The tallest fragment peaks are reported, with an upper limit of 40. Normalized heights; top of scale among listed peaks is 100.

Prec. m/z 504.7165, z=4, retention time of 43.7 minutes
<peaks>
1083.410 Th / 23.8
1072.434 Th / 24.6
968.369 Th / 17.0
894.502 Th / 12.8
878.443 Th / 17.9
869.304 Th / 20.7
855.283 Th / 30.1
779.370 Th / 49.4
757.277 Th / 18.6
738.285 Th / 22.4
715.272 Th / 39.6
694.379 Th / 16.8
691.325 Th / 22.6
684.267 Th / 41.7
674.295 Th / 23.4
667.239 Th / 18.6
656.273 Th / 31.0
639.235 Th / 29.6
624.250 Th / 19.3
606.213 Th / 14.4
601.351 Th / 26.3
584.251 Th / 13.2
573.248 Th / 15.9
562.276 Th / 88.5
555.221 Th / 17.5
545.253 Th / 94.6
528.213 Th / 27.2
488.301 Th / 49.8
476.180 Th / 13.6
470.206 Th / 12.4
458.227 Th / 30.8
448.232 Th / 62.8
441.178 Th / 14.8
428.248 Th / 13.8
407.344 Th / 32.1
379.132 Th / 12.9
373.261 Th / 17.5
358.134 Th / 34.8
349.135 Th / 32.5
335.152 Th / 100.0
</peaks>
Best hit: YYGGNEFIDEIENLC[Carbamidomethyl]R with an aluminium ion in place of three protons (+23.958 Da); the site is not settled
Est. probability: 90%
Precursor neutral mass: 2014.837 Da
Annotation:
<peaks>
1083.410 Th / 23.8 [b9]
1072.434 Th / 24.6 [unassigned]
968.369 Th / 17.0 [b8]
894.502 Th / 12.8 [unassigned]
878.443 Th / 17.9 [unassigned]
869.304 Th / 20.7 [unassigned]
855.283 Th / 30.1 [b7]
779.370 Th / 49.4 [unassigned]
757.277 Th / 18.6 [unassigned]
738.285 Th / 22.4 [unassigned]
715.272 Th / 39.6 [unassigned]
694.379 Th / 16.8 [unassigned]
691.325 Th / 22.6 [y5]
684.267 Th / 41.7 [unassigned]
674.295 Th / 23.4 [y5-NH3]
667.239 Th / 18.6 [unassigned]
656.273 Th / 31.0 [unassigned]
639.235 Th / 29.6 [unassigned]
624.250 Th / 19.3 [unassigned]
606.213 Th / 14.4 [unassigned]
601.351 Th / 26.3 [unassigned]
584.251 Th / 13.2 [unassigned]
573.248 Th / 15.9 [unassigned]
562.276 Th / 88.5 [y4]
555.221 Th / 17.5 [b5]
545.253 Th / 94.6 [y4-NH3]
528.213 Th / 27.2 [unassigned]
488.301 Th / 49.8 [unassigned]
476.180 Th / 13.6 [unassigned]
470.206 Th / 12.4 [unassigned]
458.227 Th / 30.8 [y7-H2O++]
448.232 Th / 62.8 [y3]
441.178 Th / 14.8 [b4]
428.248 Th / 13.8 [unassigned]
407.344 Th / 32.1 [unassigned]
379.132 Th / 12.9 [unassigned]
373.261 Th / 17.5 [unassigned]
358.134 Th / 34.8 [unassigned]
349.135 Th / 32.5 [unassigned]
335.152 Th / 100.0 [y2]
</peaks>

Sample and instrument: The origin of the sample is Arabidopsis thaliana. Proteolysis: trypsin. MS instrument: Q Exactive.